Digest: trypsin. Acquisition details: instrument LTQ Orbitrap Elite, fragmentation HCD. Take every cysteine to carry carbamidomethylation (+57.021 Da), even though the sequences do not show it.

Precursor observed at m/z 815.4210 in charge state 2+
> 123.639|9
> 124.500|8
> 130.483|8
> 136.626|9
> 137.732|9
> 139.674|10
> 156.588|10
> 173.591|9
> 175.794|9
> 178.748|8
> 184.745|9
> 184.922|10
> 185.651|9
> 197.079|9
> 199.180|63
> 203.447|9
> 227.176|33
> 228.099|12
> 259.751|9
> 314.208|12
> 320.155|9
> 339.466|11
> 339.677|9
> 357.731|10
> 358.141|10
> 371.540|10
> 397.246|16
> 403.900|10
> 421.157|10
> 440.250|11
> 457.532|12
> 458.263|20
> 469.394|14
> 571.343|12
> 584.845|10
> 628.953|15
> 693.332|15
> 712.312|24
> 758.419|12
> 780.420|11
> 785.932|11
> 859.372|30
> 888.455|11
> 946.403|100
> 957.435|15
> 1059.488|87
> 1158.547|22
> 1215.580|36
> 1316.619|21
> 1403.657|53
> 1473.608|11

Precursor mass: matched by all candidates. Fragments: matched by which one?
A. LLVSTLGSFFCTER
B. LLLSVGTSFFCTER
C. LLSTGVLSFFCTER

(C)

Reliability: 0.99
Assigned peaks: 199.180: a2; 227.176: b2; 314.208: b3; 397.246: b4-H2O; 571.343: b6; 693.332: y12-H2O++; 712.312: y5; 859.372: y6; 946.403: y7; 1059.488: y8; 1158.547: y9; 1215.580: y10; 1316.619: y11; 1403.657: y12